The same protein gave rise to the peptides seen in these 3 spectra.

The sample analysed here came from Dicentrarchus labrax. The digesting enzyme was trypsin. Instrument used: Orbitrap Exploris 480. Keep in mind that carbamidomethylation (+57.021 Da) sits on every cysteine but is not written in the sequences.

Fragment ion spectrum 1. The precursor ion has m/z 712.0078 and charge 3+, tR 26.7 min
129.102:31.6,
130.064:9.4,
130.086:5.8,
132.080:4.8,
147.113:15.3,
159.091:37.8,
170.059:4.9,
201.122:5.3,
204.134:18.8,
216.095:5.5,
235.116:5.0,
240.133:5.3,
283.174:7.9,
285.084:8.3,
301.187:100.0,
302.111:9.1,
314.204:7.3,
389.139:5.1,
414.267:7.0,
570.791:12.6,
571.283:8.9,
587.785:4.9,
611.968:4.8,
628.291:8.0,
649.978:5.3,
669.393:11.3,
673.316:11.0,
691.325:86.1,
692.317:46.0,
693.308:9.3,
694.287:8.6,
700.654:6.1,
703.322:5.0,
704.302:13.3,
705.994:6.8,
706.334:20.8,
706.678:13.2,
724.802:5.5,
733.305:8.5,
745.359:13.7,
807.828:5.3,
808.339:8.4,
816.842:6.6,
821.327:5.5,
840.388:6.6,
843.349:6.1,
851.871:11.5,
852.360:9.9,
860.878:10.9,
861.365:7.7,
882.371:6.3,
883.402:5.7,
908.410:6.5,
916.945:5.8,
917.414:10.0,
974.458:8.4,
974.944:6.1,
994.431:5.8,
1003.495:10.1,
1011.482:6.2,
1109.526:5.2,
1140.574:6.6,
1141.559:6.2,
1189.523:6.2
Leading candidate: WDSQKPHN[+0.9840]HGYNPSALPGK
P(correct): 0.90
Marked peaks: y1 +K = 147.113 | y2 +G = 204.134 | y3 +P = 301.187 | y4 +L = 414.267 | y7 +PSA = 669.393 | y11 = 1140.574 | y11^2 = 570.791 | y14^2 +PHN[+0.9840] = 745.359 | y17^2 +SQK = 916.945 | y18^2 +D = 974.458 | y18^3 = 649.978 | b2 +WD = 302.111 | b3 +S = 389.139 | b8 = 994.431 | b12^2 = 733.305 | b15^2 +PSA = 860.878 | b16^2 +L = 917.414 | y1-H2O = 129.102 | y1-NH3 = 130.086 | y3-H2O = 283.174 | b12-NH3^2 = 724.802 | b14-NH3^2 = 816.842 | b15-H2O^2 = 851.871 | b15-NH3^2 = 852.360 | b16-H2O^2 = 908.410 | precursor-H2O^3 = 705.994 | precursor-NH3^3 = 706.334 | int SQ = 216.095 | int PH = 235.116 | imm W = 159.091

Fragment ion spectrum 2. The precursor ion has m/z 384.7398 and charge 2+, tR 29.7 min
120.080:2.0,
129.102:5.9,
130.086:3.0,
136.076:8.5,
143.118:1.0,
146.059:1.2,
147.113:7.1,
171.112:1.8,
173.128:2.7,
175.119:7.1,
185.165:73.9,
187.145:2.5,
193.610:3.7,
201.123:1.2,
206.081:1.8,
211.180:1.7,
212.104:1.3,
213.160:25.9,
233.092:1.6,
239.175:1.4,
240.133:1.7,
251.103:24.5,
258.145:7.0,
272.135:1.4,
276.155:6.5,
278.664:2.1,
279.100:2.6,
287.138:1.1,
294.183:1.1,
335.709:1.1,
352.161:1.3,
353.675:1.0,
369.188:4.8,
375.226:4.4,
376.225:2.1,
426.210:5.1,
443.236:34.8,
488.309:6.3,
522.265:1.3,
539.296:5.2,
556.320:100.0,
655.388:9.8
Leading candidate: LVLGPNR
P(correct): 0.95
Marked peaks: y1 +R = 175.119 | y4 +GPN = 443.236 | y5 +L = 556.320 | y5^2 = 278.664 | y6 +V = 655.388 | b2 +LV = 213.160 | y2-NH3 = 272.135 | y3-NH3 = 369.188 | y4-NH3 = 426.210 | y5-NH3 = 539.296 | a2 = 185.165 | precursor-NH3^2 = 376.225 | int LG-CO = 143.118 | int LG = 171.112 | int PN = 212.104

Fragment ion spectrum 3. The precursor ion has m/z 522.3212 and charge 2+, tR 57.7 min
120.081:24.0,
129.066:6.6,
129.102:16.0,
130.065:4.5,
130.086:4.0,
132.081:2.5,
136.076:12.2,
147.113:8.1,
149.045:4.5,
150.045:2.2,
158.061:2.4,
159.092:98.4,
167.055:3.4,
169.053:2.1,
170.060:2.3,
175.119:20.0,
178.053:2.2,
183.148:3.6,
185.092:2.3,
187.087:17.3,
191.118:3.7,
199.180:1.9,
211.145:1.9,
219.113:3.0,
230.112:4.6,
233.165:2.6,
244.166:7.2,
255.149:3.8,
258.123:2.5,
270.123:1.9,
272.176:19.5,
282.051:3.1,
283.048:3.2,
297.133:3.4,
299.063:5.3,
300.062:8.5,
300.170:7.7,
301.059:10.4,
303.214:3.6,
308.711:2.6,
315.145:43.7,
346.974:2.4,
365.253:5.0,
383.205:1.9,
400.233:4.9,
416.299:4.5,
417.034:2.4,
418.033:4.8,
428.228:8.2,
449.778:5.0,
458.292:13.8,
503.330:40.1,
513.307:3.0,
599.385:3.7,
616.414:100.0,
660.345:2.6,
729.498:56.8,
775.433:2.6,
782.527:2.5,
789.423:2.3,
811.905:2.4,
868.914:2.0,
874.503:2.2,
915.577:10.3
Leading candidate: GAWILSLKR
P(correct): 0.99
Marked peaks: y1 +R = 175.119 | y2 +K = 303.214 | y3 +L = 416.299 | y4 +S = 503.330 | y5 +L = 616.414 | y5^2 = 308.711 | y6 +I = 729.498 | y6^2 = 365.253 | y7 +W = 915.577 | y7^2 = 458.292 | b2 +GA = 129.066 | b3 +W = 315.145 | b4 +I = 428.228 | y5-NH3 = 599.385 | y7-NH3^2 = 449.778 | b3-H2O = 297.133 | a4 = 400.233 | int AW = 258.123 | int WI-CO = 272.176 | int WI = 300.170 | imm W = 159.092

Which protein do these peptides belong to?
Plasminogen (plg, A0A8C4EPU0).

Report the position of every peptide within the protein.
GAWILSLKR (30-38), WDSQKPHNHGYNPSALPGK (209-227), LVLGPNR (667-673).

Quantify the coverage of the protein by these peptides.
The protein has 820 residues and they cover 35 of them (4%).